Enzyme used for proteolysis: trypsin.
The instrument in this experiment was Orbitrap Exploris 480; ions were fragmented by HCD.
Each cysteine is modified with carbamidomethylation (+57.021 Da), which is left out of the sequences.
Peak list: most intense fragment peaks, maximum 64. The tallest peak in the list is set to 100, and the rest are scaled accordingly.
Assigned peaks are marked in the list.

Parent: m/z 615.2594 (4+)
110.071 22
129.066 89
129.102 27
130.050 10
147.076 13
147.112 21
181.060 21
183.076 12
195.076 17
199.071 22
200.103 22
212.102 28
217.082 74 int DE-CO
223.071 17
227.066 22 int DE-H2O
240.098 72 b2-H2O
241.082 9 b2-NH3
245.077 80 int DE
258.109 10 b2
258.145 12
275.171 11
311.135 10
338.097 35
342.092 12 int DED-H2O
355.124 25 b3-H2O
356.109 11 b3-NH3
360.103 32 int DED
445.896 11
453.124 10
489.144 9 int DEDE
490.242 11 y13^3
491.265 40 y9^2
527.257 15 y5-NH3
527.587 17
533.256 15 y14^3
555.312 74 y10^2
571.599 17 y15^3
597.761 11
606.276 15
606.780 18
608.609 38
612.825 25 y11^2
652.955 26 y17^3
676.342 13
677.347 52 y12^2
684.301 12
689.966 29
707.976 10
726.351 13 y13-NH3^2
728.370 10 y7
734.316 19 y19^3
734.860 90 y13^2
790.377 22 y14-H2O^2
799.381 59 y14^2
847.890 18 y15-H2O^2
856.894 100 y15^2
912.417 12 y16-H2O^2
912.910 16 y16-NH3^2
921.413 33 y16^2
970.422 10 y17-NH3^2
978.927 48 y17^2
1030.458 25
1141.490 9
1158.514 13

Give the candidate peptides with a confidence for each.
EQDEDEDEDEDKPRPSRPSQG 0.99

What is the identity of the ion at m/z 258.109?
m/z 258.109 is due to b2, that is, the first 2 residues (EQ), charge 1+.

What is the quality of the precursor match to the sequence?
Computed m/z 615.2614, giving -3.2 ppm error.

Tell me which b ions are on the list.
b2.

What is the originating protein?
Glycinin G4 (GY4, P02858, Glycine max), residues 309 to 329 (not unique: other genes encoding it, 1).